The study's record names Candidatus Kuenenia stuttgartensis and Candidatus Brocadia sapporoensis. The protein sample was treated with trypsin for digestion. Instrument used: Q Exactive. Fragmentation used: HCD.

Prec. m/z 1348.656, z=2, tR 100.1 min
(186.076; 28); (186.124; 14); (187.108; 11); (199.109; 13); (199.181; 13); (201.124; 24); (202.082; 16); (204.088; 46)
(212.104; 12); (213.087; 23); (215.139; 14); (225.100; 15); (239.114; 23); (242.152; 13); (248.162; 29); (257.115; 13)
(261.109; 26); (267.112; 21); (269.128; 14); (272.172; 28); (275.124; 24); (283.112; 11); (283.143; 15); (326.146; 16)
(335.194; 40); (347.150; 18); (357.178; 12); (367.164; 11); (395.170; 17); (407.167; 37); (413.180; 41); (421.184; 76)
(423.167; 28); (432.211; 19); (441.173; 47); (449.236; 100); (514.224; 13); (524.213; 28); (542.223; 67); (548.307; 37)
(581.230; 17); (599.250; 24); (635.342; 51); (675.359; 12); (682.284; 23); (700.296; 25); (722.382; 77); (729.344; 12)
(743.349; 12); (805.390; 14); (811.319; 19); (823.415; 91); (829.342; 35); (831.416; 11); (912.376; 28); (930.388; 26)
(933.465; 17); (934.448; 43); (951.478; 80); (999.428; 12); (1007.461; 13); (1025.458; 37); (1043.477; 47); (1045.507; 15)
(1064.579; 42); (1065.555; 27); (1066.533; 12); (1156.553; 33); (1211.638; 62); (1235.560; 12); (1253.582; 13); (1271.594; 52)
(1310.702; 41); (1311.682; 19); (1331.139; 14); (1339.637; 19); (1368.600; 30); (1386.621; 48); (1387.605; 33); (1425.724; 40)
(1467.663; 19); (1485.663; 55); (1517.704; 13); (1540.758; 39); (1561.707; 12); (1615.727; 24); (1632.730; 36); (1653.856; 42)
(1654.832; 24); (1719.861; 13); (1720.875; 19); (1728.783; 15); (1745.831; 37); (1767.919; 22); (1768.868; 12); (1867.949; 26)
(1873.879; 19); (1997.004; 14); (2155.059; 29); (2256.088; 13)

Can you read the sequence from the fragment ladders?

The neutral mass calculated from the precursor m/z 1348.656 and charge 2+ is 2695.297 Da.

We read the y series from the C-terminus, starting from water plus a proton (19.018):
y2 248.162: +229.144 = a gap that may be K + T (this step gives no order)
y3 335.194: +87.032 = S
y4 449.236: +114.042 = N
y5 548.307: +99.071 = V
y6 635.342: +87.035 = S
y7 722.382: +87.040 = S
y8 823.415: +101.033 = T
y9 951.478: +128.063 = Q
y10 1064.579: +113.101 = L/I
y11 1211.638: +147.059 = F
y12 1310.702: +99.064 = V
y13 1425.724: +115.022 = D
y14 1540.758: +115.034 = D
y15 1653.856: +113.098 = L/I
MH+ exceeds the last y ion by 1042.45, corresponding to unidentified residues

b ions in order from the N-terminus, measured from a proton (1.007):
b(n) 441.173: +440.166 = unidentified residues
b(n) 542.223: +101.050 = T
b(n) 599.250: +57.027 = G
b(n) 700.296: +101.046 = T
b(n) 829.342: +129.046 = E
b(n) 930.388: +101.046 = T
b(n) 1043.477: +113.089 = L/I
b(n) 1156.553: +113.076 = L/I
b(n) 1271.594: +115.041 = D
b(n) 1386.621: +115.027 = D
b(n) 1745.831: +359.210 = unidentified residues
b(n) 1873.879: +128.048 = Q

Result: {440.166}TGTETLLDDVFLQTSSVNS{229.144}, incomplete where a mass is shown. Read L as L or I.

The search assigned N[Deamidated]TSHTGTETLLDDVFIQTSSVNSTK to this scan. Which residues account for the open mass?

N[Deamidated]TSH accounts for the 440.166 gap (calc. 440.166).
TK accounts for the 229.144 gap (calc. 229.143).
Whole peptide: calculated 2695.282 Da, measured 2695.297.

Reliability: 99%
Assignments: 187.108 -> internal-SV, 202.082 -> internal-NS, 215.139 -> internal-TL, 225.100 -> internal-SH, 239.114 -> internal-HT, 242.152 -> internal-IQ, 248.162 -> y2, 326.146 -> internal-TSH, 335.194 -> y3, 413.180 -> a4, 423.167 -> b4-18, 432.211 -> y4-17, 441.173 -> b4, 449.236 -> y4, 524.213 -> b5-18, 542.223 -> b5, 548.307 -> y5, 581.230 -> b6-18, 599.250 -> b6, 635.342 -> y6, 682.284 -> b7-18, 700.296 -> b7, 722.382 -> y7, 743.349 -> b14^2, 805.390 -> y8-18, 811.319 -> b8-18, 823.415 -> y8, 829.342 -> b8, 912.376 -> b9-18, 930.388 -> b9, 933.465 -> y9-18, 934.448 -> y9-17, 951.478 -> y9, 1025.458 -> b10-18, 1043.477 -> b10, 1064.579 -> y10, 1156.553 -> b11, 1211.638 -> y11, 1253.582 -> b12-18, 1271.594 -> b12, 1310.702 -> y12, 1339.637 -> precursor-18^2, 1368.600 -> b13-18, 1386.621 -> b13, 1425.724 -> y13, 1467.663 -> b14-18, 1485.663 -> b14, 1540.758 -> y14, 1615.727 -> b15-17, 1632.730 -> b15, 1653.856 -> y15, 1728.783 -> b16-17, 1745.831 -> b16, 1867.949 -> y17, 1873.879 -> b17, 1997.004 -> y18, 2155.059 -> y20, 2256.088 -> y21